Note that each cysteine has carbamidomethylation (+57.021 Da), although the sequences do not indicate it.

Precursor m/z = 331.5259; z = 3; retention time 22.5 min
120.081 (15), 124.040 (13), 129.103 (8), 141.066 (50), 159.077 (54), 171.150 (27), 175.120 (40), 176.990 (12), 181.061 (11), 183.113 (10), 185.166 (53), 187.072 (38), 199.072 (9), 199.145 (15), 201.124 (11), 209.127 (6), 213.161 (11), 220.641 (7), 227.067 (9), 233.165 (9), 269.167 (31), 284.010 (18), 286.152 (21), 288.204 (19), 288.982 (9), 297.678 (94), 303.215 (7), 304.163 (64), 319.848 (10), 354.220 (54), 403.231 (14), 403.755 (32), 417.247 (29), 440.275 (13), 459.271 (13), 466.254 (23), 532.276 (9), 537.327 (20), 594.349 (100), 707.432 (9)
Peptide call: GEVIGPHRK
Reliability: confident
Next best: nothing close
Modifications: none
Monoisotopic mass: 991.5563 Da
Precursor mass error: -0.4 ppm
Matched intensity: 55%
Protein match: Protein cordon-bleu (COBL, O75128)
Residues: 952-960
Species: Homo sapiens
Neutral mass: 991.556 Da
Residues whose order the peaks leave open: G1-E2, R8-K9
Peak identities:
120.081 15 ?
124.040 13 ?
129.103 8 y1-18
141.066 50 ?
159.077 54 a2
171.150 27 ?
175.120 40 ?
176.990 12 ?
181.061 11 ?
183.113 10 ?
185.166 53 internal VI-28
187.072 38 b2
199.072 9 ?
199.145 15 ?
201.124 11 ?
209.127 6 ?
213.161 11 internal VI
220.641 7 y3(2+)
227.067 9 ?
233.165 9 ?
269.167 31 y4(2+)
284.010 18 ?
286.152 21 ?
288.204 19 ?
288.982 9 ?
297.678 94 y5(2+)
303.215 7 y2
304.163 64 ?
319.848 10 ?
354.220 54 y6(2+)
403.231 14 ?
403.755 32 y7(2+)
417.247 29 ?
440.275 13 y3
459.271 13 y8-18(2+)
466.254 23 ?
532.276 9 ?
537.327 20 y4
594.349 100 y5
707.432 9 y6

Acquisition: The sample was obtained from Homo sapiens. The digesting enzyme was trypsin. The technique used to fragment the peptides was HCD.